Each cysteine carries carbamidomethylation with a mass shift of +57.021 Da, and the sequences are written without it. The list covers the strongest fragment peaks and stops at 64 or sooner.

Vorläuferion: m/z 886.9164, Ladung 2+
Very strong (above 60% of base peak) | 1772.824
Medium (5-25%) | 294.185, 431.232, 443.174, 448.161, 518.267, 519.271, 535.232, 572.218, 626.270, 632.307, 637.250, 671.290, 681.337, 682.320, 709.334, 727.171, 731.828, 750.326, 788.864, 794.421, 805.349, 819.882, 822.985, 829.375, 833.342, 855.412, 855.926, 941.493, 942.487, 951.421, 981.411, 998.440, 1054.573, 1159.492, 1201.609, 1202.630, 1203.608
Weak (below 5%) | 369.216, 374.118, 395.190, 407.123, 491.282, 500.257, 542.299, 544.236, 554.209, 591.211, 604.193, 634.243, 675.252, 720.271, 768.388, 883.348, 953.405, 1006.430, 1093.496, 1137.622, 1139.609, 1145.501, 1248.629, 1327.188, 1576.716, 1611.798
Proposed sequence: PTDEEM[Oxidation]LFIYSHFK
Confidence: 0.99
PTMs: oxidation on M6; Chemical formula: C82H117N17O25S; Calculated mass: 1771.8127 Da; Precursor error: +3.1 ppm; Intensity explained: 49%; Source protein: Acyl-CoA-binding protein (Dbi, P31786); Measured neutral mass: 1771.818 Da; Order taken from the database: P1-E4, F13-K14
Annotated peaks: {"y2": 294.185, "internal DEE": 374.118, "y3": 431.232, "b4": 443.174, "y4-H2O": 500.257, "y4": 518.267, "y8-NH3²⁺": 519.271, "internal YSHF": 535.232, "b5-H2O": 554.209, "b5": 572.218, "y5": 681.337, "y6": 794.421, "y13-H2O²⁺": 829.375, "y7": 941.493, "y8": 1054.573, "y9": 1201.609, "precursor": 1772.824}

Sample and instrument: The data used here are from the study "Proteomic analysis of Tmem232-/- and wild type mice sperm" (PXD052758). The sample was prepared from Mus musculus. Experimental condition: material: sperm from caudal epididymis; time: 8 weeks old; multiplexed genotypes: Tmem232 knockout and wild type. Protease: trypsin. Tandem mass spectra were obtained on timsTOF Pro. Fragment peaks have been charge-reduced to 1+ wherever their charge could be determined.